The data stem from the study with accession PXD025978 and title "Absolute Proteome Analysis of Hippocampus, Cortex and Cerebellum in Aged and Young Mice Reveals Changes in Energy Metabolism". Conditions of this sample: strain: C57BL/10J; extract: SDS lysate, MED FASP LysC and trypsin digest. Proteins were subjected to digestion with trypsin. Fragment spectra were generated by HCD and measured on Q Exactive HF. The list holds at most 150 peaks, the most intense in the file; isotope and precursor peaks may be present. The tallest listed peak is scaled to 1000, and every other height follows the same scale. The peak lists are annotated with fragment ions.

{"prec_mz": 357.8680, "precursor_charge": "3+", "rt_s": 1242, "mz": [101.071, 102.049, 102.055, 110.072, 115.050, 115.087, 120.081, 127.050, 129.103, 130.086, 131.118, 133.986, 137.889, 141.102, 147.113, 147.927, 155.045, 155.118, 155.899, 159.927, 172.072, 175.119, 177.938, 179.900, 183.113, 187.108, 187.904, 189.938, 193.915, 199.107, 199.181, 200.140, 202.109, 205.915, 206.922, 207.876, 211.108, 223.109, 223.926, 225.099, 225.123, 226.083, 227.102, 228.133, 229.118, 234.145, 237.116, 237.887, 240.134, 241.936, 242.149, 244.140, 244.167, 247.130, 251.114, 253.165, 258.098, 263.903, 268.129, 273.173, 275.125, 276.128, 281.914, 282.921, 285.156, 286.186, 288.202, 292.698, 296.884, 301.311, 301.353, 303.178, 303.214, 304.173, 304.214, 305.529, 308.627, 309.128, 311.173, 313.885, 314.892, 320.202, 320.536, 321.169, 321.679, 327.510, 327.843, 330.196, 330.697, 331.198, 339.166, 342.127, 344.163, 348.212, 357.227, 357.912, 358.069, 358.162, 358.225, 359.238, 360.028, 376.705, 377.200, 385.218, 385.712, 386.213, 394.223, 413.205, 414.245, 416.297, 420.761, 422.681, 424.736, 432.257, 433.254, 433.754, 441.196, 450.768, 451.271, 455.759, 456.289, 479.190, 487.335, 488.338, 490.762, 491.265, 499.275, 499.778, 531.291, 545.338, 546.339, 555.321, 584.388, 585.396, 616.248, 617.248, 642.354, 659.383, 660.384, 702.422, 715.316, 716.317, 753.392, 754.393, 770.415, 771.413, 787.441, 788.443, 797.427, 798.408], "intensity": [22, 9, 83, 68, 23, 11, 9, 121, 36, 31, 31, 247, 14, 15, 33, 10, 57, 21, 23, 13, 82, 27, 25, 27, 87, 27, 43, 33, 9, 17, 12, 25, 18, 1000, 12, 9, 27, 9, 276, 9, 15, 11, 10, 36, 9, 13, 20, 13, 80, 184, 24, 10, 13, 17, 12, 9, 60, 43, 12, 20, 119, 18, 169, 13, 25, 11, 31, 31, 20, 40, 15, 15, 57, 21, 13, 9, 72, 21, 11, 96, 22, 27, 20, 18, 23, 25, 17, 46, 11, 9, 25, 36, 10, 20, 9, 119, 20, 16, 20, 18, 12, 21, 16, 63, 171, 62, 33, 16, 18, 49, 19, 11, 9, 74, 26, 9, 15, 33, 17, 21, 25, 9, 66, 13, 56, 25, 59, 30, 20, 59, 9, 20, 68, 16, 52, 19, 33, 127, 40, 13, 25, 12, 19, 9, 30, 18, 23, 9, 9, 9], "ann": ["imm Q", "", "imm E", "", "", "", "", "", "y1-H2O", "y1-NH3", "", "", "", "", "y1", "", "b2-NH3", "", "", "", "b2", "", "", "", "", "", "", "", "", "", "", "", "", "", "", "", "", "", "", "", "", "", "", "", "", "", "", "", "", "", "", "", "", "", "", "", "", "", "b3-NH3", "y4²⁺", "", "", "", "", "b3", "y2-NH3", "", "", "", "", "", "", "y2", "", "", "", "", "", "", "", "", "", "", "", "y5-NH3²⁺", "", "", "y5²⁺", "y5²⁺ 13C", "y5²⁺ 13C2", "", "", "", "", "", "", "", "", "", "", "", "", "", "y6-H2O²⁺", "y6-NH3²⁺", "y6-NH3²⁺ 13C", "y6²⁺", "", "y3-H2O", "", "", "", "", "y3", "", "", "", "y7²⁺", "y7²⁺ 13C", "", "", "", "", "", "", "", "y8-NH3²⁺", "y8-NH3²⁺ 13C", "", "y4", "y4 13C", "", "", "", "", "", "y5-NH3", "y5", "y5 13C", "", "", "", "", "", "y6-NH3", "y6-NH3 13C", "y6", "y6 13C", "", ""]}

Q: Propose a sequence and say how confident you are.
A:
  GNLQNLERK - very strong
Probable co-eluting peptide: HHPEDVEPALRK [z=4] - b2 275.13, y3 416.30, y4 487.34, y5 584.39, b5 616.25, b6 715.32